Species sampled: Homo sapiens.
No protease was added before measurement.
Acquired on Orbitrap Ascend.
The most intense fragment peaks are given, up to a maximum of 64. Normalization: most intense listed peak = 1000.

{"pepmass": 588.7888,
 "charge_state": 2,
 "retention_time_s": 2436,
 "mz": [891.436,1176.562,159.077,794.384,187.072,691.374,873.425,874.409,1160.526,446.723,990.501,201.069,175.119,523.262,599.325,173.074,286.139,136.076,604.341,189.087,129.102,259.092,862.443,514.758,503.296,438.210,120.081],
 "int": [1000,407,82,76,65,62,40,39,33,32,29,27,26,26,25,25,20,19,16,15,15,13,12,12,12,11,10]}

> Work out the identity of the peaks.
- 175.119: y1
- 503.296: y4
- 604.341: y5
- 691.374: y6
- 794.384: y7
- 891.436: y8
- 990.501: y9
- 187.072: b2
- 286.139: b3
- 873.425: y8-H2O
- 874.409: y8-NH3
- 159.077: a2
- 1176.562: p
- 173.074: int PC-CO
- 189.087: int ST
- 201.069: int PC

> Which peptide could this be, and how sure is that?
DAVPCSTTINR
Probability correct: 99%
Lower-ranked matches: none

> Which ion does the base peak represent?
m/z 891.436: y8, the last 8 residues (PCSTTINR), charge 1+.

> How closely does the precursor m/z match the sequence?
The calculated m/z is 588.7875, so the error is +2.2 ppm.

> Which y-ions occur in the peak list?
y1, y4, y5, y6, y7, y8 and y9.